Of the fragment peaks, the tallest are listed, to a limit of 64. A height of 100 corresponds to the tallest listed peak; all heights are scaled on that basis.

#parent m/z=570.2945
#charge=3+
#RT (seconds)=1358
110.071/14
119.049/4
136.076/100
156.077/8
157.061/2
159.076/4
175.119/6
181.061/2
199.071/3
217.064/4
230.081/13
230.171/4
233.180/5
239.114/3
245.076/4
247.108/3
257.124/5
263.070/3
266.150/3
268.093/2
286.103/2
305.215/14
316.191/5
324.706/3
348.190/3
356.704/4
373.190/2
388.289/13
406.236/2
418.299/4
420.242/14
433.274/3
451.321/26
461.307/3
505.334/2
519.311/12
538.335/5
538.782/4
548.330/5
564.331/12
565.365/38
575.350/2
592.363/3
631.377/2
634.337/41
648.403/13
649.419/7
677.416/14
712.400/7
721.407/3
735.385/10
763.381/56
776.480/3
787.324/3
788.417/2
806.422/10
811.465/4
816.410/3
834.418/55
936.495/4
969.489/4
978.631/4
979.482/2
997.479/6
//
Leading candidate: (tmtpro)-DVDEAYM(ox)NK(tmtpro) - very high, 99%
Modified residues: a TMTpro tag on the N-terminus, oxidation on M7 and a TMTpro tag on K9 | Formula: C61[13C]14H119N13[15N]4O25S | Theoretical neutral mass: 1707.8635 Da | Explained intensity: 68% | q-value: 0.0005 | Source protein: Keratin, type II cytoskeletal 8 (KRT8, P05787) | Measured neutral mass: 1707.862 Da | Residues whose order the peaks leave open: none
Ions assigned:
136.076  imm Y
245.076  internal DE
305.215  tag ion
324.706  y3-CH4SO++
348.190  y3-NH3++
356.704  y3++
420.242  b1
451.321  y1
519.311  b2
565.365  y2
634.337  b3
648.403  y3-CH4SO
712.400  y3
735.385  a4
763.381  b4
806.422  a5
811.465  y4-CH4SO
816.410  b5-H2O
834.418  b5
969.489  a6
997.479  b6

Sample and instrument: The biological source of the sample is Homo sapiens. Conditions of this sample: material: cells. The proteins underwent trypsin digestion. Precursors were fragmented using HCD.